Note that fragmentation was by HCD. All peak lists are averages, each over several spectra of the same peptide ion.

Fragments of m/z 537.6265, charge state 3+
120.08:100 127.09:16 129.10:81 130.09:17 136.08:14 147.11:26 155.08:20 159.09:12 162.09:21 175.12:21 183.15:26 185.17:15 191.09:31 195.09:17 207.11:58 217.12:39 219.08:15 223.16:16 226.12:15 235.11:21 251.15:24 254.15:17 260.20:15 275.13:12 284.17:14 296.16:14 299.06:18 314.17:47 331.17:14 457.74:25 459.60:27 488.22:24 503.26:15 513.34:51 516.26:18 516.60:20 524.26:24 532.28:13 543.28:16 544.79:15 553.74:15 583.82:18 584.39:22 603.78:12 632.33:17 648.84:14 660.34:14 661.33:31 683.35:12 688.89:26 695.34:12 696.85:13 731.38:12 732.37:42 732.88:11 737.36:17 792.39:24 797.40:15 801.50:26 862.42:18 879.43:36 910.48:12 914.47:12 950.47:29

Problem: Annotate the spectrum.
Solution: 120.08 -> imm F, 129.10 -> y1-H2O, 130.09 -> y1-NH3, 147.11 -> y1, 207.11 -> a2, 235.11 -> b2, 284.17 -> y2, 459.60 -> y12 3+, 583.82 -> y10 2+, 683.35 -> y6, 688.89 -> y12 2+, 732.88 -> b13 2+, 797.40 -> y7, 910.48 -> y8

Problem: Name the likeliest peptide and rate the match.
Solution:
* FSPLKQINADNVHK [0.99]